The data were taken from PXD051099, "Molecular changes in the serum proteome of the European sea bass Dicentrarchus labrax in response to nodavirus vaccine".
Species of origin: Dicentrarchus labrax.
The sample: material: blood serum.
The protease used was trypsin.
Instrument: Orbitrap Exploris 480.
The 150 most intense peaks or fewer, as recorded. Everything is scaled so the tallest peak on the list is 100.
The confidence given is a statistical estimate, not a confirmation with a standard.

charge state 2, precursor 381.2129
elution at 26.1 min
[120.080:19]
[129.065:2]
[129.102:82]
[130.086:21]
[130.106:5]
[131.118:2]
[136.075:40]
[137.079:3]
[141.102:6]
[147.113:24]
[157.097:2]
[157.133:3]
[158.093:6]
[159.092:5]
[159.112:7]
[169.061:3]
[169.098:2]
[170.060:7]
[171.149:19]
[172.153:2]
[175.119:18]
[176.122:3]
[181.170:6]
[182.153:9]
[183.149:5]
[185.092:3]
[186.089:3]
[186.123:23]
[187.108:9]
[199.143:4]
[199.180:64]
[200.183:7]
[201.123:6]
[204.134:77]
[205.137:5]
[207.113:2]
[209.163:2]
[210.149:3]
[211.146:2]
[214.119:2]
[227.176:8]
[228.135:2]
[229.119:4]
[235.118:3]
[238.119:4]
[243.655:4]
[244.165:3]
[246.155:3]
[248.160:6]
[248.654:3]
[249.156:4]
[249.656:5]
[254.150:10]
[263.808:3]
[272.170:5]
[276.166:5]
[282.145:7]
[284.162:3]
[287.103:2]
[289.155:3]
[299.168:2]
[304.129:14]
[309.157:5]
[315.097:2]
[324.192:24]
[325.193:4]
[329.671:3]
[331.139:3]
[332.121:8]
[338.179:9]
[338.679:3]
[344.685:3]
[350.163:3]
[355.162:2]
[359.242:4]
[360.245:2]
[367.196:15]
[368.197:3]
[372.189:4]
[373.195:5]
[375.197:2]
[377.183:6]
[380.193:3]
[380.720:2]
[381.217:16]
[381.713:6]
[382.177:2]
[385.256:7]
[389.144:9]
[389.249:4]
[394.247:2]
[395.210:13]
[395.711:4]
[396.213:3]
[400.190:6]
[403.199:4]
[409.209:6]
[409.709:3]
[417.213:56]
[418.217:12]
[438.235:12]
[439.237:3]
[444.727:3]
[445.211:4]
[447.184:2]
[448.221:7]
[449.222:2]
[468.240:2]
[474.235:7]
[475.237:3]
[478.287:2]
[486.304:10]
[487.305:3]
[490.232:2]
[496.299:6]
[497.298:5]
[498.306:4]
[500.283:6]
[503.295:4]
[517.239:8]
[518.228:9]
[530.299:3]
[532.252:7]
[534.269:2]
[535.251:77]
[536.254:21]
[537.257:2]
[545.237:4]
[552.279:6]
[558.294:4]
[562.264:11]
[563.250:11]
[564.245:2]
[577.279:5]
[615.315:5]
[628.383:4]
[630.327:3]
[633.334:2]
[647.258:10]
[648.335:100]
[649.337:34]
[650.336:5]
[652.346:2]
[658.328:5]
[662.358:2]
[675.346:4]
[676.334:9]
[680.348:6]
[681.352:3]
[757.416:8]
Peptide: LLN[Ammonia-loss]AYGK (75%)
Precursor neutral mass: 760.411 Da
Ion assignments:
147.113	y1
204.134	y2
367.196	y3
438.235	y4
535.251	y5
648.335	y6
227.176	b2
324.192	b3
558.294	b5
615.315	b6
129.102	y1-H2O
130.086	y1-NH3
186.123	y2-H2O
187.108	y2-NH3
518.228	y5-NH3
209.163	b2-H2O
199.180	a2
530.299	a5
169.061	internal N[Ammonia-loss]A
282.145	internal LN[Ammonia-loss]A
332.121	internal N[Ammonia-loss]AY
389.144	internal N[Ammonia-loss]AYG
445.211	internal LN[Ammonia-loss]AY
136.075	immonium Y
130.106	y1-H2O isotope
137.079	immonium Y isotope
200.183	a2 isotope
205.137	y2 isotope
325.193	b3 isotope
368.197	y3 isotope
439.237	y4 isotope
536.254	y5 isotope
537.257	y5 2nd isotope
649.337	y6 isotope
650.336	y6 2nd isotope